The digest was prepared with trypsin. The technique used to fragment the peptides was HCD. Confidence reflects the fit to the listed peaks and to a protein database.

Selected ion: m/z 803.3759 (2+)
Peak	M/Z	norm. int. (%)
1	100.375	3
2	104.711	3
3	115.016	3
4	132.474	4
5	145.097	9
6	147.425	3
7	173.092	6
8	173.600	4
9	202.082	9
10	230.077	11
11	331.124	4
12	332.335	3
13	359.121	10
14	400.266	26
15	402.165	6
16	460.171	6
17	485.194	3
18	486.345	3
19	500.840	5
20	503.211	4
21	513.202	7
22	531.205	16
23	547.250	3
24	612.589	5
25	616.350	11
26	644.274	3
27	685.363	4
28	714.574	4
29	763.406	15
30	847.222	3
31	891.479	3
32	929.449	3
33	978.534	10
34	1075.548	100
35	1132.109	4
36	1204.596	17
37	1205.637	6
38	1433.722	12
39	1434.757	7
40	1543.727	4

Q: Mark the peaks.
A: 400.266 y3, 616.350 y5, 763.406 y6, 891.479 y7, 1075.548 y9, 1204.596 y10, 173.092 b2, 402.165 b4, 531.205 b5, 513.202 b5-H2O, 145.097 a2, 503.211 a5, 202.082 internal DN-CO, 230.077 internal DN, 331.124 internal TDN, 359.121 internal DNE, 547.250 internal PSQFS

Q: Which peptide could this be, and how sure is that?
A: ATDNEPSQFSEPRK
Confidence: 99%
Close rivals: none

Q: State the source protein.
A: EMILIN-2 (EMILIN2, Q9BXX0), residues 143 to 156.

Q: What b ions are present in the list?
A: b2, b4 and b5.

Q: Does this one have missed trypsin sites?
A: The count is 1, after R13.